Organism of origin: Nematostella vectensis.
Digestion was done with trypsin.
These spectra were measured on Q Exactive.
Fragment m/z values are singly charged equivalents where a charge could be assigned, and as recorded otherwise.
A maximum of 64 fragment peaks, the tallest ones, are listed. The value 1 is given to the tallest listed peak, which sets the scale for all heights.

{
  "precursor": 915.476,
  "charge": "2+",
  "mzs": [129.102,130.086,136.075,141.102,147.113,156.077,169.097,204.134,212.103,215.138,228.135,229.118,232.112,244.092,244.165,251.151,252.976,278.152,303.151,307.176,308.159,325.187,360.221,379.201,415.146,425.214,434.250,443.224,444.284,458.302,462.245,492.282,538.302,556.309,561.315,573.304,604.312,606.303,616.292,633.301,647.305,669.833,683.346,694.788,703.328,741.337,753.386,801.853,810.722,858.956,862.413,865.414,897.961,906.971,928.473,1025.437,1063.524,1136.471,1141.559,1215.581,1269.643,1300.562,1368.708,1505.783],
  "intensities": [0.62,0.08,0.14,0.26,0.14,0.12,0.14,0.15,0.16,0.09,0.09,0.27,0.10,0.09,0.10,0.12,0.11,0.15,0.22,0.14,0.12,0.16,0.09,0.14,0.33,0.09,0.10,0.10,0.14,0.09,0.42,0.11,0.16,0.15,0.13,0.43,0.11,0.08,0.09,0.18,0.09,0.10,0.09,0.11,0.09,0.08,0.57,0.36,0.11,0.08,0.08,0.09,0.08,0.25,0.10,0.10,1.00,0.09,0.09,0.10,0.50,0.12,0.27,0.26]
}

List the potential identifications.
NPIHVKEEDYLLTMK
Assignment confidence: 0.99

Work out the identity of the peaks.
y1-H2O at 129.102, y12^2 at 753.386, y10 at 1269.643, b4 at 462.245, y11 at 1368.708, p-NH3^2 at 906.971, b2 at 212.103, b3 at 325.187, y2 at 278.152, b3-H2O at 307.176, immonium Y at 136.075, y1 at 147.113, y3 at 379.201, b5 at 561.315, b3-NH3 at 308.159, y4 at 492.282, b11^2 at 669.833, a4 at 434.250, y1-NH3 at 130.086